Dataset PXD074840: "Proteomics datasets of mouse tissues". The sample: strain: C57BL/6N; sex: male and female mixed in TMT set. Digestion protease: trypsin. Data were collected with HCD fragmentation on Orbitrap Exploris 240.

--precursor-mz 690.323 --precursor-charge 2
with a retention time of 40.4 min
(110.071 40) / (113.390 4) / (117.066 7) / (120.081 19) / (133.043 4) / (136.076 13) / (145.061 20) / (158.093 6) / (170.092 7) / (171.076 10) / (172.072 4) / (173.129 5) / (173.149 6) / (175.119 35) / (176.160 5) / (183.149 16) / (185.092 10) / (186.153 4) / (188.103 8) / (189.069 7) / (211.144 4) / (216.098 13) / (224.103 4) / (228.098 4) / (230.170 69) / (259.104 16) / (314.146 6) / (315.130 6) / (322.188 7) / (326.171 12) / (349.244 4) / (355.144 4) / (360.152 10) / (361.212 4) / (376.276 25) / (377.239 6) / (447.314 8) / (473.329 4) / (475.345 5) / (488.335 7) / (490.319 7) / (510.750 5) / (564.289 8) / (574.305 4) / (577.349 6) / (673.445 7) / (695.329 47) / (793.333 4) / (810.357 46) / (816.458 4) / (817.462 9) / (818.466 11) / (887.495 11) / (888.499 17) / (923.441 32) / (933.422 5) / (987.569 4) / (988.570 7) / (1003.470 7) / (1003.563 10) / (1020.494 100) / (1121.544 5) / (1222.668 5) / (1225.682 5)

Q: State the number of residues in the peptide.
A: Residues: 12.

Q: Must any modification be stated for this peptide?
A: No, nothing to report.

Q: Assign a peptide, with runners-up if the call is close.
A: SGNTPLDMNQFR
Probability: 99%

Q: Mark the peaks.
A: 175.119 -> y1; 322.188 -> y2; 564.289 -> y4; 695.329 -> y5; 810.357 -> y6; 923.441 -> y7; 1020.494 -> y8; 510.750 -> y8 2+; 1121.544 -> y9; 145.061 -> b2; 259.104 -> b3; 360.152 -> b4; 158.093 -> y1-NH3; 793.333 -> y6-NH3; 1003.470 -> y8-NH3; 117.066 -> a2; 172.072 -> int. GN; 183.149 -> int. PL-CO; 188.103 -> int. NT-CO; 211.144 -> int. PL; 216.098 -> int. NT; 326.171 -> int. PLD; 120.081 -> immonium F

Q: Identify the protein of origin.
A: Peroxisomal carnitine O-octanoyltransferase (Crot, Q9DC50), residues 149 to 160.